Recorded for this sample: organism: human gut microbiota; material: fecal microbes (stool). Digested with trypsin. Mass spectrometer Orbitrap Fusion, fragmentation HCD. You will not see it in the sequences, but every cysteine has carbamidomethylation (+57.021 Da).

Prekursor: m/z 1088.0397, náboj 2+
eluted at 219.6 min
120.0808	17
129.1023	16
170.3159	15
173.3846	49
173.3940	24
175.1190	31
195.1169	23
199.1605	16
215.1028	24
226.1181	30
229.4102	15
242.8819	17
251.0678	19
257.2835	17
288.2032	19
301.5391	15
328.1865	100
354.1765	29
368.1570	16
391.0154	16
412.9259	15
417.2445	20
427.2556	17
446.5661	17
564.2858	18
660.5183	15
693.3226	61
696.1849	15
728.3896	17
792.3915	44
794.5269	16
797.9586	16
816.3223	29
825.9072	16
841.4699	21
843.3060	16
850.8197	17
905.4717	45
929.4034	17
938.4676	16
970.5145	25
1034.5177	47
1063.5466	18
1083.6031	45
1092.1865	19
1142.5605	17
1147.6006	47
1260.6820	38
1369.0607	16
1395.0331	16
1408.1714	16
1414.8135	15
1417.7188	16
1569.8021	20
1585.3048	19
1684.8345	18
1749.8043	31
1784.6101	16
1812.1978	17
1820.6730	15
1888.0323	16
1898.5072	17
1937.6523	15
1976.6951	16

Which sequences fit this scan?
VDLVDDEELLELVEM[Oxidation]EIR
Match probability: 0.99
Competing matches: none in contention

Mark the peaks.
{"175.1190": "y1", "215.1028": "b2", "288.2032": "y2", "328.1865": "b3", "417.2445": "y3", "427.2556": "b4", "564.2858": "y4", "693.3226": "y5", "728.3896": "y6-CH4SO", "792.3915": "y6", "905.4717": "y7", "970.5145": "y8-CH4SO", "1034.5177": "y8", "1083.6031": "y9-CH4SO", "1147.6006": "y9", "1260.6820": "y10", "1569.8021": "y13-CH4SO", "1684.8345": "y14-CH4SO"}

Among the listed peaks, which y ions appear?
y1, y2, y3, y4, y5, y6, y7, y8, y9 and y10.